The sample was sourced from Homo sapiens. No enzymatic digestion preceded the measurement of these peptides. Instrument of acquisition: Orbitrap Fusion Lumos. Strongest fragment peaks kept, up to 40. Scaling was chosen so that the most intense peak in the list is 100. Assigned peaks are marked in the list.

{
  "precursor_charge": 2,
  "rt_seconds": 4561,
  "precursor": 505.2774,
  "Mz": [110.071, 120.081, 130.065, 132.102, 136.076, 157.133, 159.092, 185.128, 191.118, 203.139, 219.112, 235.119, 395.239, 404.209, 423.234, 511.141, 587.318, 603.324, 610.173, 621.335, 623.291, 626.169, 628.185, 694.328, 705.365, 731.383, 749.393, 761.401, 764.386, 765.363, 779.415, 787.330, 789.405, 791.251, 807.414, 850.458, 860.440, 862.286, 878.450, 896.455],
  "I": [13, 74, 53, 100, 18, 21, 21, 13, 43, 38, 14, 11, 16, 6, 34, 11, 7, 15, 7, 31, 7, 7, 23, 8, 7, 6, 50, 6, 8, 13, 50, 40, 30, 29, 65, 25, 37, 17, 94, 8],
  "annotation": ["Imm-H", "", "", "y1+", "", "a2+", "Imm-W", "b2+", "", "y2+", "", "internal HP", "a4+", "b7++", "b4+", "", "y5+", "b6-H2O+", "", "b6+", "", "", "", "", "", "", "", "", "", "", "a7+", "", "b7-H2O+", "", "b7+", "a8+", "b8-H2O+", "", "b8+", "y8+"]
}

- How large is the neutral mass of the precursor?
  1008.540 Da, found by subtracting 1.00728 from the m/z and multiplying the difference by 2.

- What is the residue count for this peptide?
  The peptide has 9 residues.

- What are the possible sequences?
  LATHPTWAL, 99%

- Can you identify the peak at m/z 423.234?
  The identity of the m/z 423.234 peak is b4+: the first 4 residues (LATH), charge 1+.

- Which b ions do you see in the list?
  b2, b4, b6, b7 and b8.

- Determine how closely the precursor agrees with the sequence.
  Computed m/z 505.2769, giving +1.0 ppm error.

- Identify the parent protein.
  BOS complex subunit NOMO1 (NOMO1, Q15155), residues 184 to 192 (not unique: other genes encoding it, 2).